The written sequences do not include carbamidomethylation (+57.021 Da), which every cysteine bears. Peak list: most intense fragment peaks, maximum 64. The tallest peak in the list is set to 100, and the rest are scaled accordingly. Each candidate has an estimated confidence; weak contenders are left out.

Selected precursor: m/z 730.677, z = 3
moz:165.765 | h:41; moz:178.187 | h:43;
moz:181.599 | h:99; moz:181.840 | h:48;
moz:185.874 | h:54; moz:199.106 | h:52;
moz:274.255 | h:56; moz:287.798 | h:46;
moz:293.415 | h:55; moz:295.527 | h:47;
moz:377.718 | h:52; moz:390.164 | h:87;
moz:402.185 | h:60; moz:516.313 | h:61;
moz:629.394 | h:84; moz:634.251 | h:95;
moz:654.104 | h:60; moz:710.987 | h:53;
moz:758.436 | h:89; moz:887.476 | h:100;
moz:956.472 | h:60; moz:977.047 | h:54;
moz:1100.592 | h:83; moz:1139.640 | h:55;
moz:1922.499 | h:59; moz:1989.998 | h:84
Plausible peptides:
1. ETPYEPM(ox)PENVEEIVAQAK (0.90)
Formula: C95H148N22O35S; Theoretical neutral mass: 2189.0198 Da; Share of listed intensity explained: 36%; Cleavages seen: 5 of 18; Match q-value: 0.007; Residues the ladder does not order: E1-E9, N10-V11, V15-K19
Peak identities:
y5: 516.313
y6 +I: 629.394
y7 +E: 758.436
y8 +E: 887.476
y10 +NV: 1100.592
int(PYE): 390.164
int(PYEPM(ox)): 634.251

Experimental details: Proteolysis was carried out with trypsin. The instrument in this experiment was Orbitrap Fusion Lumos; ions were fragmented by HCD.